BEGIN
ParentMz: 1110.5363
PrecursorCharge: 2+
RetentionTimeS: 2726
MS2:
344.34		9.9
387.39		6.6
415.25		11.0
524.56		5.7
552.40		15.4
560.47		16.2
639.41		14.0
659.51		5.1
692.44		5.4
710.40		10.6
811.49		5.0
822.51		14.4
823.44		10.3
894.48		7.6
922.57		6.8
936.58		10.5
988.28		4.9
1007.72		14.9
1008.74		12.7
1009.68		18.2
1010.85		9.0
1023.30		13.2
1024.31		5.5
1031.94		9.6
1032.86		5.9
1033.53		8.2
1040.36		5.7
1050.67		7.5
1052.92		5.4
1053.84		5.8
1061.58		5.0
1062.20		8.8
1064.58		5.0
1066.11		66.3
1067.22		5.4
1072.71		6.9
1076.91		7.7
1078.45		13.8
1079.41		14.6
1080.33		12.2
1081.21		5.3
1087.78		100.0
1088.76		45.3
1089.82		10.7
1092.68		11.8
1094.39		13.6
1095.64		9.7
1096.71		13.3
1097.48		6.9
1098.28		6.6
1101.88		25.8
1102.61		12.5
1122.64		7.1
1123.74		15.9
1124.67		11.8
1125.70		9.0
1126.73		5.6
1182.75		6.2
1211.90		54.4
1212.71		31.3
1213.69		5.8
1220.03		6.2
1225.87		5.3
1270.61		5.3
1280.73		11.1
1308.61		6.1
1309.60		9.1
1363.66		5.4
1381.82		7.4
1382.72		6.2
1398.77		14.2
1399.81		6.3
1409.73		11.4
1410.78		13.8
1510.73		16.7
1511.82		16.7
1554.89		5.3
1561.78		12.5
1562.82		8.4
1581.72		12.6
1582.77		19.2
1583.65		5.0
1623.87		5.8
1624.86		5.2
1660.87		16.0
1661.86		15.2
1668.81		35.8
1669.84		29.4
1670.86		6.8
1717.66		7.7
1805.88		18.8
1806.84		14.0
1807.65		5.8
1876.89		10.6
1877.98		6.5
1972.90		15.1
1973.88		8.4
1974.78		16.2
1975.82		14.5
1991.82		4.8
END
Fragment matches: 560.47 y6, 659.51 y7 +V, 822.51 y8 +Y, 1122.64 y11 +S(+27.99)GQ, 1308.61 y12 +W, 1409.73 y13 +T, 1510.73 y14 +T, 1581.72 y15 +A, 1668.81 y16 +S, 1805.88 y17 +H, 1876.89 y18 +A, 344.34 b1 +(+229.16)-N, 415.25 b2 +A, 552.40 b3 +H, 639.41 b4 +S, 710.40 b5 +A, 811.49 b6 +T, 1213.69 b9 +TWS(+27.99), 1270.61 b10 +G, 1398.77 b11 +Q, 1561.78 b12 +Y, 1660.87 b13 +V, 692.44 b5-18, 1381.82 b11-17, 387.39 a2, 1101.88 precursor-18^2, 1382.72 b11-17 M+1, 1399.81 b11 M+1, 1511.82 y14 M+1, 1562.82 b12 M+1, 1661.86 b13 M+1, 1669.84 y16 M+1, 1806.84 y17 M+1, 1877.98 y18 M+1
Top hit: (+229.16)-NAHSATTWS(+27.99)GQYVGGAEAR
Reliability: 60%
Could also be: (+229.16)-NAHSATT(+27.99)WSGQYVGGAEAR [25%]; something unlisted [15%]
These differ only in where the modification sits.
Protein: Streptavidin (P22629)

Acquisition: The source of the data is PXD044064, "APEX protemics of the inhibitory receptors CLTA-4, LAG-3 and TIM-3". Biological source: Mus musculus. Sample details: strain: CL4 TCR transgenic BALB/c; material: CD8+ cytotoxic T cells; medium: IL-2 medium; extract: streptavidin pull-down of APEX2 biotinylated proteins. Digested with trypsin. Instrument and fragmentation method: Orbitrap Fusion, CID. Low-resolution MS/MS; allow 0.5 m/z on fragment masses.